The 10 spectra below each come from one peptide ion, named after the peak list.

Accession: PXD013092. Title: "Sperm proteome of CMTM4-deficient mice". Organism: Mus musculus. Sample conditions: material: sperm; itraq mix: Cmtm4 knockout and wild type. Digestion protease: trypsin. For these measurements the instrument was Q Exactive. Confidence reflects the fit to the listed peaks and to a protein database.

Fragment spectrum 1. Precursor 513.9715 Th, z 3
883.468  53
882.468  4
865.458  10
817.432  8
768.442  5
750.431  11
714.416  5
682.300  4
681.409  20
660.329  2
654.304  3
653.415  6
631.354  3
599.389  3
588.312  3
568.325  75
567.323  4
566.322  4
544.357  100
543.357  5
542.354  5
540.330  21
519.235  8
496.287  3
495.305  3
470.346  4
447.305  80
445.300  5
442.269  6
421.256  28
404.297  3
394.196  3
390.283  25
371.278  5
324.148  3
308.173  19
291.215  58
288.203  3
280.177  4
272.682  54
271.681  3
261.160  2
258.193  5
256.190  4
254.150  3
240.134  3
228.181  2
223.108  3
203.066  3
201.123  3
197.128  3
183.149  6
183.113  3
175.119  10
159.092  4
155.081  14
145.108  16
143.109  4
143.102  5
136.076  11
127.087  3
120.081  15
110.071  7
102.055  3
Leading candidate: (itraq4)-YLFLSDLPGVK(itraq4) - 0.99
Identified fragments: imm(F) at 120.081; PG-CO internal at 127.087; imm(Y) at 136.076; whole tag at 145.108; PG internal at 155.081; LS-H2O internal at 183.113; LS internal at 201.123; SD internal at 203.066; PGV internal at 254.150; LF internal at 261.160; y4 2+ at 272.682; a1 at 280.177; y1 at 291.215; b1 at 308.173; y2 at 390.283; b2 at 421.256; y3 at 447.305; a3 at 540.330; y4 at 544.357; b3 at 568.325; a4 at 653.415; b4 at 681.409; b5-H2O at 750.431; b5 at 768.442; b6-H2O at 865.458; b6 at 883.468

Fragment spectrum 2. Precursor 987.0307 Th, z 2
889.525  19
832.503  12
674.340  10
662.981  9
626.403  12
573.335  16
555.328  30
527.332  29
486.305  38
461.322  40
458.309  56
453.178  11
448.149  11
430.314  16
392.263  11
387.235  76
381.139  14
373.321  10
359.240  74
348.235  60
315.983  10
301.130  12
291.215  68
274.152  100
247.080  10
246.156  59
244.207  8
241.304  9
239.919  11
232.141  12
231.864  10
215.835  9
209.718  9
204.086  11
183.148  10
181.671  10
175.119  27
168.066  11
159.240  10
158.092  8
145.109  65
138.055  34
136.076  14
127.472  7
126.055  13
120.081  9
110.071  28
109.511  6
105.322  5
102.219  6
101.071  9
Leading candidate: (itraq4)-EIVSFGSGYGGNSLLGK(itraq4) - 0.99
Identified fragments: imm(F) at 120.081; imm(Y) at 136.076; whole tag at 145.109; a1 at 246.156; b1 at 274.152; y1 at 291.215; y2 at 348.235; a2 at 359.240; b2 at 387.235; a3 at 458.309; y3 at 461.322; b3 at 486.305; b4-H2O at 555.328; b4 at 573.335; y7 at 832.503; y8 at 889.525

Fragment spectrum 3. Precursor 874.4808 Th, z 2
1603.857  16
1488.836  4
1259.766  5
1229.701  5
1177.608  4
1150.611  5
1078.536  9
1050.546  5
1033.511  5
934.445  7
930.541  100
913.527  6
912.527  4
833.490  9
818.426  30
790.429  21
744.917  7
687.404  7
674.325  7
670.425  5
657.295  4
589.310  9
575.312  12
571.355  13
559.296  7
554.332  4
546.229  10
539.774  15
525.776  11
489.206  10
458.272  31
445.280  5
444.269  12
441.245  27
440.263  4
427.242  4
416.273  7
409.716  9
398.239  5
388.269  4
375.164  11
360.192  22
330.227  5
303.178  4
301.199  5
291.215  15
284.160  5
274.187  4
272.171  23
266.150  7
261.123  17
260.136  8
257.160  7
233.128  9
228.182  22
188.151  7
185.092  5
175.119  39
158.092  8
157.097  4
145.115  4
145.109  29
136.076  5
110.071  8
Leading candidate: (itraq4)-DDNGK(itraq4)PYVLPSVR - 0.99
Identified fragments: imm(Y) at 136.076; whole tag at 145.109; PS-CO internal at 157.097; y1-NH3 at 158.092; y1 at 175.119; PS internal at 185.092; PY-CO internal at 233.128; y2-NH3 at 257.160; b1 at 260.136; PY internal at 261.123; PSV-H2O internal at 266.150; y2 at 274.187; PSV internal at 284.160; GK(itraq4) internal at 330.227; PYV internal at 360.192; b2 at 375.164; y4-H2O at 440.263; y4-NH3 at 441.245; NGK(itraq4) internal at 444.269; y4 at 458.272; b3 at 489.206; b7 2+ at 539.774; b4 at 546.229; y5-NH3 at 554.332; DNGK(itraq4) internal at 559.296; y5 at 571.355; b8 2+ at 589.310; y6 at 670.425; y11 2+ at 687.404; y12 2+ at 744.917; a5 at 790.429; b5 at 818.426; y7 at 833.490; y8-H2O at 912.527; y8 at 930.541; a7 at 1050.546; b7 at 1078.536; b8 at 1177.608; y10 at 1259.766; y12 at 1488.836

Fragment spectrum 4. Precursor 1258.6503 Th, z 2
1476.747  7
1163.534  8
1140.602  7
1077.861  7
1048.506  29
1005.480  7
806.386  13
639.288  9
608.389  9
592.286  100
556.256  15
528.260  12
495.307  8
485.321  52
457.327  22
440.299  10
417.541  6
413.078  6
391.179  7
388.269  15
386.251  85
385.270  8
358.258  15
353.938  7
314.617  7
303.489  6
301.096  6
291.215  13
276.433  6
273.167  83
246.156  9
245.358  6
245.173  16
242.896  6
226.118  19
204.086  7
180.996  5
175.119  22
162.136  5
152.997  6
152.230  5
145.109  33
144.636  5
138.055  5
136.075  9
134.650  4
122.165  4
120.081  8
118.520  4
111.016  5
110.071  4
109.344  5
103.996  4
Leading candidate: (itraq4)-QLVPQC(cam)GLTVIDLEVDGTC(cam)VR - 0.90
Identified fragments: whole tag at 145.109; y1 at 175.119; PQ internal at 226.118; a1 at 245.173; b1 at 273.167; a2 at 358.258; b2 at 386.251; a3 at 457.327; b3 at 485.321; PQC(cam)GL internal at 556.256; y5 at 592.286; y7 at 806.386; y9 at 1048.506; y10 at 1163.534; y13 at 1476.747

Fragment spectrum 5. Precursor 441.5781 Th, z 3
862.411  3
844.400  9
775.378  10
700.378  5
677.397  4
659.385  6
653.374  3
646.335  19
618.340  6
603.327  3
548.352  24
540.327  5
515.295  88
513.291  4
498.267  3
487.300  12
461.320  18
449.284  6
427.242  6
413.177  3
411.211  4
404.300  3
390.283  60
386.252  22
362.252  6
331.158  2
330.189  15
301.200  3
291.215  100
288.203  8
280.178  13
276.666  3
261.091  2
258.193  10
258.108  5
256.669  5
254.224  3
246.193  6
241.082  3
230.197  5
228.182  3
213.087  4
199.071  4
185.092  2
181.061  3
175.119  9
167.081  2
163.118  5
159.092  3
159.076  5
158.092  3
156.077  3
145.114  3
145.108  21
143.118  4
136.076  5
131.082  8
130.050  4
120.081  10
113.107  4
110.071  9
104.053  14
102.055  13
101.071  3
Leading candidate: (itraq4)-LQEMESAVK(itraq4) - 0.99
Identified fragments: imm(Q) at 101.071; imm(E) at 102.055; imm(M) at 104.053; SA-CO internal at 131.082; whole tag at 145.108; SA internal at 159.076; a1 at 230.197; QE internal at 258.108; b1 at 258.193; EM internal at 261.091; y1 at 291.215; b2 at 386.252; y2 at 390.283; y3 at 461.320; a3 at 487.300; b3-NH3 at 498.267; b3 at 515.295; y4 at 548.352; a4 at 618.340; b4 at 646.335; y5-H2O at 659.385; y5 at 677.397; b5 at 775.378; b6-H2O at 844.400; b6 at 862.411

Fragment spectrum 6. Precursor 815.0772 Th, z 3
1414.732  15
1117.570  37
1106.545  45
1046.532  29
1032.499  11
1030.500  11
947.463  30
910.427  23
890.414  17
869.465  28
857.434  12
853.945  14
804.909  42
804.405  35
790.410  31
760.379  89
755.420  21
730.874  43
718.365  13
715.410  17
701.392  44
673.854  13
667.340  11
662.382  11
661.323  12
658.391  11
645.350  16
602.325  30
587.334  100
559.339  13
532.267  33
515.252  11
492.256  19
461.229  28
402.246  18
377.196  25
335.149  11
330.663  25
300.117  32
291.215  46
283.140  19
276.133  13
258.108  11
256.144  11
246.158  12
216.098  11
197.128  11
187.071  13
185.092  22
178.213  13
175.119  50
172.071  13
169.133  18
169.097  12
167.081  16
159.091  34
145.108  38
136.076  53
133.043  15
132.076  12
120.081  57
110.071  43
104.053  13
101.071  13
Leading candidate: (itraq4)-TMPLPANC(cam)PSIAVMDVAENIR - 0.99
Identified fragments: imm(M) at 104.053; imm(C(cam)) at 133.043; whole tag at 145.108; y1 at 175.119; b1 at 246.158; PAN internal at 283.140; b2 at 377.196; y3 at 402.246; y9-NH3 2+ at 515.252; a4 at 559.339; b4 at 587.334; y5 at 602.325; y6 at 701.392; b6 at 755.420; b7 at 869.465; y8 at 947.463; y9 at 1046.532; y10 at 1117.570; y13 at 1414.732

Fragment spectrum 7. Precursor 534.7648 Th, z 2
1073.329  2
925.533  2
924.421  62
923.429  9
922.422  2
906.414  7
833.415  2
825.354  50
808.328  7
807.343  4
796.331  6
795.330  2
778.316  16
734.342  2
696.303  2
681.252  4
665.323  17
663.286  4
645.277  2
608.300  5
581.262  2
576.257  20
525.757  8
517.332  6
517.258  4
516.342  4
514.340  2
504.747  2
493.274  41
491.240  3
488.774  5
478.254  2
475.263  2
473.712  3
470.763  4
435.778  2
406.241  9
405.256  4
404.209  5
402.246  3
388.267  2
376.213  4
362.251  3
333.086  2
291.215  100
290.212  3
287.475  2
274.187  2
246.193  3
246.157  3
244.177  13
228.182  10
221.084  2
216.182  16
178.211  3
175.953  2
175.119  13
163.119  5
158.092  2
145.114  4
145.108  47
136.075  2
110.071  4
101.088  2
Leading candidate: (itraq4)-VC(cam)GDSDK(itraq4) - 0.99
Identified fragments: whole tag at 145.108; a1 at 216.182; b1 at 244.177; y1-NH3 at 274.187; y1 at 291.215; C(cam)GD internal at 333.086; a2 at 376.213; b2 at 404.209; y2 at 406.241; y3-H2O at 475.263; y3 at 493.274; p-H2O 2+ at 525.757; b4 at 576.257; y4 at 608.300; b5-H2O at 645.277; b5 at 663.286; y5 at 665.323; b6 at 778.316; y6-H2O at 807.343; y6-NH3 at 808.328; y6 at 825.354

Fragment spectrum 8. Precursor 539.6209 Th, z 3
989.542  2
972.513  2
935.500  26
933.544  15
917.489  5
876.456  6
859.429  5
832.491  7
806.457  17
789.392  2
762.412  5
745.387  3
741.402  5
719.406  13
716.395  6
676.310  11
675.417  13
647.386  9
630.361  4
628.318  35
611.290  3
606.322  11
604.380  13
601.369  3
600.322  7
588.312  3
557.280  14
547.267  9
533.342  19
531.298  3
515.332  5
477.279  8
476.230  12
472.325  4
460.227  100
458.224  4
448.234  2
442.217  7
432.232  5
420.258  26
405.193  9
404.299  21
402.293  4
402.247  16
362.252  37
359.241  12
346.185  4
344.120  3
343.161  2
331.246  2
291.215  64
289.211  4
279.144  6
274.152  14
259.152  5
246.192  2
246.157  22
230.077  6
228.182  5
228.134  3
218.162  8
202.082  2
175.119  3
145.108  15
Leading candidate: (itraq4)-NSNPALNDNLEK(itraq4) - 0.99
Identified fragments: whole tag at 145.108; SN internal at 202.082; LN internal at 228.134; ND internal at 230.077; b1 at 259.152; y1 at 291.215; LND internal at 343.161; NDN internal at 344.120; b2 at 346.185; y2-H2O at 402.247; y2 at 420.258; a3 at 432.232; b3-H2O at 442.217; b3 at 460.227; y3-H2O at 515.332; y3 at 533.342; b4 at 557.280; a5 at 600.322; b5-NH3 at 611.290; b5 at 628.318; y4-NH3 at 630.361; y4 at 647.386; b6 at 741.402; y5-NH3 at 745.387; y5 at 762.412; y6-NH3 at 859.429; y6 at 876.456; y7-NH3 at 972.513; y7 at 989.542

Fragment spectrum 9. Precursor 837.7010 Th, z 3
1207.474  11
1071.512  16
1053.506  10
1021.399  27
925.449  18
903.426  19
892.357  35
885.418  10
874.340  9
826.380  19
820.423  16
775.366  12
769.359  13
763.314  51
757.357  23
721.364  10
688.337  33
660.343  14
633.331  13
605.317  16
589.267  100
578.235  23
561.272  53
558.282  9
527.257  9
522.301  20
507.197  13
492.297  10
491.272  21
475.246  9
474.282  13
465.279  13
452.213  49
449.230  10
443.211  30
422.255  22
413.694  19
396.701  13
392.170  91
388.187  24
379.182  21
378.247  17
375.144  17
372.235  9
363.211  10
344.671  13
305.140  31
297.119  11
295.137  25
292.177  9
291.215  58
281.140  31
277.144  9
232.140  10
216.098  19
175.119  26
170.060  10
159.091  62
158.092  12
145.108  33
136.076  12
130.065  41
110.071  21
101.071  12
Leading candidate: (itraq4)-C(cam)FHVSQVSNTWEEGQADC(cam)GR - 0.99
Identified fragments: imm(Q) at 101.071; imm(H) at 110.071; whole tag at 145.108; y1-NH3 at 158.092; imm(W) at 159.091; y1 at 175.119; SQ internal at 216.098; y2 at 232.140; a1 at 277.144; b3 2+ at 295.137; b1 at 305.140; b4 2+ at 344.671; y3-NH3 at 375.144; b5-H2O 2+ at 379.182; b5 2+ at 388.187; y3 at 392.170; b6-H2O 2+ at 443.211; y4 at 507.197; a3 at 561.272; y5 at 578.235; b3 at 589.267; a4 at 660.343; b4 at 688.337; b5-H2O at 757.357; y7 at 763.314; b5 at 775.366; y8-H2O at 874.340; b6-H2O at 885.418; y8 at 892.357; b6 at 903.426; y9 at 1021.399; b8-H2O at 1071.512; y10 at 1207.474

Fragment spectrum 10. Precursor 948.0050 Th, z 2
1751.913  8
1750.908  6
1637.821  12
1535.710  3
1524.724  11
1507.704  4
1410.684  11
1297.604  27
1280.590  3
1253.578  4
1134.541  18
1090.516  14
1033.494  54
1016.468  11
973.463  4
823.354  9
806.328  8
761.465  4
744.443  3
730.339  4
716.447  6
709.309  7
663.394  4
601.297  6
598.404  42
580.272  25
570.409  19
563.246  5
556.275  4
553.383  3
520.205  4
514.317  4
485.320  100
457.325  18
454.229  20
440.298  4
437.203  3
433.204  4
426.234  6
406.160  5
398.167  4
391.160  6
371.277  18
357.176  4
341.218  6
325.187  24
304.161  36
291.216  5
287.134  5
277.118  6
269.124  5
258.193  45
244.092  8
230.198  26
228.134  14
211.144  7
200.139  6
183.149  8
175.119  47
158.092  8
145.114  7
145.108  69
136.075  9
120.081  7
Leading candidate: (itraq4)-ILNLYTPLNEFEER - 0.99
Identified fragments: imm(F) at 120.081; imm(Y) at 136.075; whole tag at 145.108; y1-NH3 at 158.092; y1 at 175.119; PL-CO internal at 183.149; LN-CO internal at 200.139; PL internal at 211.144; LN internal at 228.134; a1 at 230.198; NE internal at 244.092; b1 at 258.193; EF internal at 277.118; y2-NH3 at 287.134; y2 at 304.161; PLN internal at 325.187; LNL internal at 341.218; LNE internal at 357.176; b2 at 371.277; NEF internal at 391.160; EFE internal at 406.160; TPLN internal at 426.234; y3 at 433.204; PLNE internal at 454.229; a3 at 457.325; b3 at 485.320; NEFE internal at 520.205; y4-NH3 at 563.246; a4 at 570.409; y4 at 580.272; b4 at 598.404; PLNEF internal at 601.297; y5 at 709.309; PLNEFE internal at 730.339; b5-NH3 at 744.443; b5 at 761.465; y6-NH3 at 806.328; y6 at 823.354; y8-NH3 at 1016.468; y8 at 1033.494; y9 at 1134.541; y10 at 1297.604; y11 at 1410.684; y12-NH3 at 1507.704; y12 at 1524.724; y13 at 1637.821